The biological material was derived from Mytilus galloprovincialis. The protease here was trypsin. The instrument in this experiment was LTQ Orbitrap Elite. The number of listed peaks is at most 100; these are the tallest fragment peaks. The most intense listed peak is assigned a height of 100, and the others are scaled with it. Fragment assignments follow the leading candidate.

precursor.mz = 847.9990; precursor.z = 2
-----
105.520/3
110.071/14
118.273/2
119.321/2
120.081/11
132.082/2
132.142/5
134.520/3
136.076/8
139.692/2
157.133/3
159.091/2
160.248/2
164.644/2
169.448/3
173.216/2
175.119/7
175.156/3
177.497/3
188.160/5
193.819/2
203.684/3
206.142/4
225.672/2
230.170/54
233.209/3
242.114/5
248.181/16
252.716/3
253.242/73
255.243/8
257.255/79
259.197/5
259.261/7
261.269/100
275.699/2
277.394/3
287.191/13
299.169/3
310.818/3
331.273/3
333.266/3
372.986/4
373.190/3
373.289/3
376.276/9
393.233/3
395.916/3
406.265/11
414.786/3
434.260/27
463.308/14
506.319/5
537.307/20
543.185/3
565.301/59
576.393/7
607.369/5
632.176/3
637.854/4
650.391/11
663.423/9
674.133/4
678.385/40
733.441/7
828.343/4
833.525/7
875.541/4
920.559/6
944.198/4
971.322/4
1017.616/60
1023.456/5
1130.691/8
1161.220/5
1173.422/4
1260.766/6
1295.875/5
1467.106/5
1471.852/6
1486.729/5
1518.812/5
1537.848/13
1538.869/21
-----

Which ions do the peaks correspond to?
376.276: y1 +K[TMT6plex]; 463.308: y2 +S; 576.393: y3 +L; 663.423: y4 +S; 833.525: y6 +GL; 920.559: y7 +S; 1017.616: y8 +P; 1130.691: y9 +L; 287.191: b1 +[TMT6plex]-G; 434.260: b2 +F; 565.301: b3 +M; 678.385: b4 +L; 259.197: a1; 406.265: a2; 537.307: a3; 650.391: a4; 242.114: internal PSG; 120.081: imm F; 230.170: whole tag

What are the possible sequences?
[TMT6plex]-GFMLPSGLSLSK[TMT6plex], probability 0.99

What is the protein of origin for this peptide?
MADS-box transcription enhancer factor 2A (MGAL_10B044649, A0A8B6FEN9), residues 218 to 229.

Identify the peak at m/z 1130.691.
m/z 1130.691 represents y9, namely the last 9 residues (LPSGLSLSK), charge 1+.

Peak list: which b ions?
b1, b2, b3 and b4.